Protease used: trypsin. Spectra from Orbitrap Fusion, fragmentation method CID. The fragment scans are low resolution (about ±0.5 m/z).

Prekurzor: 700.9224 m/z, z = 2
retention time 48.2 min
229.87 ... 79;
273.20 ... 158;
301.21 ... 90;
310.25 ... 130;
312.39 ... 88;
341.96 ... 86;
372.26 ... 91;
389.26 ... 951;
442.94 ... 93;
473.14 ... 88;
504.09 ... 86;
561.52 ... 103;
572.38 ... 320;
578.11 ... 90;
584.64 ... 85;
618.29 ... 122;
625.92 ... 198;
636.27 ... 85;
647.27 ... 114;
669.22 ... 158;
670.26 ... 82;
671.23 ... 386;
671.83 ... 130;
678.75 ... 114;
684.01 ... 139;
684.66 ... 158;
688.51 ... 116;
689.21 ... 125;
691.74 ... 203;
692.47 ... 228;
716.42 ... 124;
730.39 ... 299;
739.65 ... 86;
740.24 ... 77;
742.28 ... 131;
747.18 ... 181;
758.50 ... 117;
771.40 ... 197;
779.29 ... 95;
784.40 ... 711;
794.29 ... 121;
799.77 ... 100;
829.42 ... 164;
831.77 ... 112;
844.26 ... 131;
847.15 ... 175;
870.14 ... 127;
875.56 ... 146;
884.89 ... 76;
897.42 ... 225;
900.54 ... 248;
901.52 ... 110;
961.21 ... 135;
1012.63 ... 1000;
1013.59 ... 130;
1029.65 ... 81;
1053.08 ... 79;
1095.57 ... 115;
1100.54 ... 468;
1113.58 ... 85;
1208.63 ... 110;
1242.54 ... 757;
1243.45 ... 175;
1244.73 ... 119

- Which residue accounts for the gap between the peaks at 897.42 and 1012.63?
  The spacing comes out at 115.21. That corresponds to aspartate (D), residue mass 115.03.

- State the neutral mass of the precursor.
  1399.830 Da, obtained as 2 × (m/z − 1.00728).

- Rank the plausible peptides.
  [TMT6plex]-AAEAVIIDTIR, probability 99%

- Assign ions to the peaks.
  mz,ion
273.20,a1
301.21,b1
372.26,b2
389.26,y3
473.14,a3
504.09,y4
572.38,b4
671.23,b5
691.74,precursor-H2O^2
730.39,y6
784.40,b6
829.42,y7
897.42,b7
900.54,y8
901.52,y8 M+1
1012.63,b8
1013.59,b8 M+1
1029.65,y9
1095.57,b9-H2O
1100.54,y10
1113.58,b9
1208.63,b10-H2O

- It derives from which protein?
  Nus factor SuhB (suhB, P0ADG6), residues 46 to 56.

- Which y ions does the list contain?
  y3, y4, y6, y7, y8, y9 and y10.

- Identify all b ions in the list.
  b1, b2, b4, b5, b6, b7, b8 and b9.

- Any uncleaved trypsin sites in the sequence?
  No missed cleavages.